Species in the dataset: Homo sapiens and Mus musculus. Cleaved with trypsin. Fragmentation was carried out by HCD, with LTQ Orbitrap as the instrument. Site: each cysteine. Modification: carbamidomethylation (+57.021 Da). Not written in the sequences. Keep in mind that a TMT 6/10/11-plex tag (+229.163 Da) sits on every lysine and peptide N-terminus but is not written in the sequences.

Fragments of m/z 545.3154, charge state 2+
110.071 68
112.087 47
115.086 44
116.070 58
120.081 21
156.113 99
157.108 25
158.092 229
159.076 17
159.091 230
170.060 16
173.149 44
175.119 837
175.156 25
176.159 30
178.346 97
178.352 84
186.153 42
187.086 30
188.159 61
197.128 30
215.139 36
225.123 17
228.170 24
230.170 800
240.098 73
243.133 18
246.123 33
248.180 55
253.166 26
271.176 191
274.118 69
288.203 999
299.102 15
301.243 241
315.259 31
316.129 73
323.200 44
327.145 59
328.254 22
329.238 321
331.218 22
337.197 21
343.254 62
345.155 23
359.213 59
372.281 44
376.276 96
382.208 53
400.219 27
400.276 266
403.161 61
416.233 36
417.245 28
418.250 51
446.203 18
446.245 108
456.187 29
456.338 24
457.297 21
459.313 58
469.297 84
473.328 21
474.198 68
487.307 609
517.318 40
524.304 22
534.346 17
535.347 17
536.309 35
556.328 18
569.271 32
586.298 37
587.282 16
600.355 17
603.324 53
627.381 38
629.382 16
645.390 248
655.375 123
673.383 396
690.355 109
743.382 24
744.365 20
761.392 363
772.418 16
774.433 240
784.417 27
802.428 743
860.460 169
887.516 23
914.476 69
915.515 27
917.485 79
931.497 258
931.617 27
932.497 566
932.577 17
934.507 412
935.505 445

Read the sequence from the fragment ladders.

The precursor's neutral mass is 1088.616 Da, given m/z 545.3154 and charge 2+.

y series read C-terminus first; origin at water plus a proton (19.018):
y1 175.119: +156.101 = R
y2 288.203: +113.084 = L/I
y3 417.245: +129.042 = E
y4 603.324: +186.079 = W
y5 690.355: +87.031 = S
y6 761.392: +71.037 = A
MH+ minus the last y ion: 328.23 = V with the terminal +229.16

Reading from the N-terminal end, the b series starts at a proton (1.007):
b1 329.238: +328.231 = V with the terminal +229.16
b2 400.276: +71.038 = A
b3 487.307: +87.031 = S
b4 673.383: +186.076 = W
b5 802.428: +129.045 = E
b6 915.515: +113.087 = L/I
Taking water and the last b ion from MH+ leaves 156.10 = R

Assigned peptide VASWELR, theoretical mass 1088.618 Da. The masses do not tell L from I, so that choice is not read from the ladders.

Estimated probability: 99%
Fragment ions: 288.203 is y2, 175.119 is y1, 230.170 is whole tag, 802.428 is b5, 487.307 is b3, 673.383 is b4, 761.392 is y6, 329.238 is b1, 400.276 is b2, 645.390 is a4, 301.243 is a1, 774.433 is a5, 159.091 is imm W, 158.092 is y1-NH3, 271.176 is y2-NH3, 655.375 is b4-H2O, 690.355 is y5, 469.297 is b3-H2O, 316.129 is internal WE, 274.118 is internal SW, 474.198 is internal ASWE, 403.161 is internal SWE, 327.145 is internal ASW-H2O, 459.313 is a3, 603.324 is y4, 112.087 is imm R-NH3, 372.281 is a2, 586.298 is y4-NH3, 215.139 is internal EL-CO, 536.309 is precursor-H2O^2, 246.123 is internal SW-CO, 417.245 is y3, 915.515 is b6, 784.417 is b5-H2O, 400.219 is y3-NH3, 157.108 is y1-H2O, 743.382 is y6-H2O, 887.516 is a6, 345.155 is internal ASW, 744.365 is y6-NH3, 243.133 is internal EL, 225.123 is internal EL-H2O, 159.076 is internal AS